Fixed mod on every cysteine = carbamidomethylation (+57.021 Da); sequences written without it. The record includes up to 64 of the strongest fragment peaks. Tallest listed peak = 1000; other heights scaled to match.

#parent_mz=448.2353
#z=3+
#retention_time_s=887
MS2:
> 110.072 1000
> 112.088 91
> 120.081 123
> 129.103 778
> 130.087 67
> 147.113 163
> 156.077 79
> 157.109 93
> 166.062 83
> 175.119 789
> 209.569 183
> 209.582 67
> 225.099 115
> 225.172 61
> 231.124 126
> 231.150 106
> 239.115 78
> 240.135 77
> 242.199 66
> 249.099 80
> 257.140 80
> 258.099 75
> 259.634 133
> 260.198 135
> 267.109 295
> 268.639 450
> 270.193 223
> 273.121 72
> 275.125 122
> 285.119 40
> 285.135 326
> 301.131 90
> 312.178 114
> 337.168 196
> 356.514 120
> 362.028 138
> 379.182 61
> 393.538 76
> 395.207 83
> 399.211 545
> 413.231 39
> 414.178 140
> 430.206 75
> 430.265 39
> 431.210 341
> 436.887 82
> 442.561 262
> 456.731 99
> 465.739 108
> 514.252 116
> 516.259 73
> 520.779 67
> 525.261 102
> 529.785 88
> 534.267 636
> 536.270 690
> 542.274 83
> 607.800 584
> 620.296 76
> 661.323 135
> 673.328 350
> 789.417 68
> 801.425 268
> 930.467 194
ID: KFHEKHHSHR
Conf.: 0.99
Monoisotopic mass: 1341.6803 Da
Bond coverage: 9 of 9
Measured neutral mass: 1341.684 Da
Residues whose order the peaks leave open: none
Fragment assignments: y1 (175.119) | y2 (312.178) | y3 (399.211) | y4 (536.270) | y4++ (268.639) | y5 (673.328) | y5++ (337.168) | y6 (801.425) | y7 (930.467) | y7++ (465.739) | y8++ (534.267) | y8+++ (356.514) | y9++ (607.800) | b3 (413.231) | b4 (542.274) | b8++ (516.259) | y1-H2O (157.109) | y4-H2O++ (259.634) | y7-H2O++ (456.731) | y8-H2O++ (525.261) | b6-H2O (789.417) | parent-NH3+++ (442.561) | internal HS (225.099) | internal HE-CO (239.115) | internal HE-H2O (249.099) | internal FH-CO (257.140) | internal HE (267.109) | internal HH (275.125) | internal FH (285.135) | internal HEK (395.207) | internal FHE (414.178) | imm. H (110.072) | imm. R-NH3 (112.088) | imm. F (120.081)

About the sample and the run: Organism(s): Homo sapiens. The sample: material: stimulated saliva; extract: LysC and trypsin digest; method: nano-LC C18 reversed phase, Q Exactive HF, top12 DDA HCD. The enzyme used for digestion was trypsin. Fragmentation type: HCD.